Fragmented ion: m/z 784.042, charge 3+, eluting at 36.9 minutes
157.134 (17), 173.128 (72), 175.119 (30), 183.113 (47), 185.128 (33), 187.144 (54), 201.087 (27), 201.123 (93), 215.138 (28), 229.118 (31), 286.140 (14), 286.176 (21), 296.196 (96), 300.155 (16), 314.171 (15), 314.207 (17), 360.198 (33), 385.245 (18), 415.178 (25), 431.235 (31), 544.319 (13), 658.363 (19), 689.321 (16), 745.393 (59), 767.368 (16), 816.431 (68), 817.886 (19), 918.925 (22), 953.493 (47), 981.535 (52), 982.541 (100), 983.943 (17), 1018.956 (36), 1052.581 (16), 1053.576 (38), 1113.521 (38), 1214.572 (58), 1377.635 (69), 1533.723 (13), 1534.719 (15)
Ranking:
- VTIAESDTGVYTC(cam)HASNLAGQR, 99%
Matched intensity: 79%; Backbone bonds with an ion: 17 of 21; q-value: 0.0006; Protein match: Inactive tyrosine-protein kinase 7 (Ptk7, Q8BKG3); Position in protein: 371-392; Species: Mus musculus; Observed mass: 2349.104 Da; Residues whose order the peaks leave open: V1-T2, S6-D7, G9-V10, G20-Q21
Fragment ions: int(IA-CO) 157.13 | a2 173.13 | y1 175.12 | b2-H2O 183.11 | int(IA) 185.13 | int(TI-CO) 187.14 | int(AE) 201.09 | b2 201.12 | int(TI) 215.14 | int(TIA) 286.18 | b3-H2O 296.20 | int(IAE) 314.17 | b3 314.21 | y3 360.20 | b4 385.25 | y4 431.24 | y5 544.32 | y6 658.36 | y12(2+) 689.32 | y7 745.39 | y14(2+) 767.37 | y8 816.43 | y15(2+) 817.89 | y17(2+) 918.93 | y9 953.49 | y19(2+) 1018.96 | y10 1113.52 | y11 1214.57 | y12 1377.64 | y14 1533.72 | y14 M+1 1534.72

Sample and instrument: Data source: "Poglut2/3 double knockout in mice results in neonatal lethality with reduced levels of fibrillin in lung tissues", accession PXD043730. The analysed material came from Mus musculus. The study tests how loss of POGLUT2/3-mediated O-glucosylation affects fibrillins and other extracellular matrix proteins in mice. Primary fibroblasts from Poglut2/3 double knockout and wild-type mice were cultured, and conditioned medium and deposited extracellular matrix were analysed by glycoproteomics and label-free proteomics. Proteins were proteolysed with trypsin. How were the spectra acquired? On Q Exactive, using HCD.